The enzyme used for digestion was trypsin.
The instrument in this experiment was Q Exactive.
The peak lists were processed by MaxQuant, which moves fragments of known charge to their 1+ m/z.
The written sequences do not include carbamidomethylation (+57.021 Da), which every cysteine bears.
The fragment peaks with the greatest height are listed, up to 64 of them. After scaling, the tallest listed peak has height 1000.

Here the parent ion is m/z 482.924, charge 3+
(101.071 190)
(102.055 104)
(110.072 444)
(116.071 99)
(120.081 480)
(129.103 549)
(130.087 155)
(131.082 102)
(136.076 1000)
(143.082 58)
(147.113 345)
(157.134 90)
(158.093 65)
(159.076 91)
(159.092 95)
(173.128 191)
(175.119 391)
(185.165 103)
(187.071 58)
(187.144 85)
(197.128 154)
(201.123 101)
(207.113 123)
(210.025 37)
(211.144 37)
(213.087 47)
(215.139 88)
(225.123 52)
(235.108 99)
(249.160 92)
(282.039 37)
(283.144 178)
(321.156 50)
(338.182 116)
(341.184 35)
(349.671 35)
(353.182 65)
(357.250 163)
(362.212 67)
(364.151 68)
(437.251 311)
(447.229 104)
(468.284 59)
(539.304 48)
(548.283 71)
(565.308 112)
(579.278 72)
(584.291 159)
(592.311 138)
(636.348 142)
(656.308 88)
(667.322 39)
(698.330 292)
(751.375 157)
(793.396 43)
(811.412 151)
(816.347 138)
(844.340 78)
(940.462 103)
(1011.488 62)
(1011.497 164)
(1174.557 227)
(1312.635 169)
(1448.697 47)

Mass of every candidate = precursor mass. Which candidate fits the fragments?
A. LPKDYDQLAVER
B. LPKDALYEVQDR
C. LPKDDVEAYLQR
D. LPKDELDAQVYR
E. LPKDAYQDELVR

D - LPKDELDAQVYR. Series b and y, matched ions: 2 for A, 2 for B, 2 for C, 8 for D and 2 for E.

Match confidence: very high
Ion assignments:
136.076  Y immonium
175.119  y1+
437.251  y3+
101.071  Q immonium
751.375  y6+
811.412  b7+
636.348  y5+
338.182  y2+
565.308  y4+
102.055  E immonium
548.283  y4-NH3+
158.093  y1-NH3+
321.156  y2-NH3+
211.144  b2+
341.184  PKD internal